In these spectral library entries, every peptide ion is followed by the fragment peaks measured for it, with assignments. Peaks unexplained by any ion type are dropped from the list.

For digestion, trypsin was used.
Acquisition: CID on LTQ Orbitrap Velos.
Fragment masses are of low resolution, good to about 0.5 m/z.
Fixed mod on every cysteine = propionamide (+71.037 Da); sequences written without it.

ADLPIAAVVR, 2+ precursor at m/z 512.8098
175.16	2	y1
187.12	5	b2
272.12	5	a3
274.12	7	y2
300.05	16	b3
363.21	67	y7(2+)
373.10	12	y3
379.16	4	b4-18
397.19	4	b4
419.76	41	y8(2+)
444.32	13	y4
482.28	3	a5
492.28	4	b5-18
503.65	41	precursor-18(2+)
563.25	8	b6-18
581.28	9	b6
628.35	16	y6
634.40	13	b7-18
635.40	3	b7-18 M+1
652.40	7	b7
723.37	6	a8
725.47	100	y7
733.40	2	b8-18
751.42	6	b8
832.41	3	b9-18
838.61	5	y8
850.50	3	b9
Certainty: 99%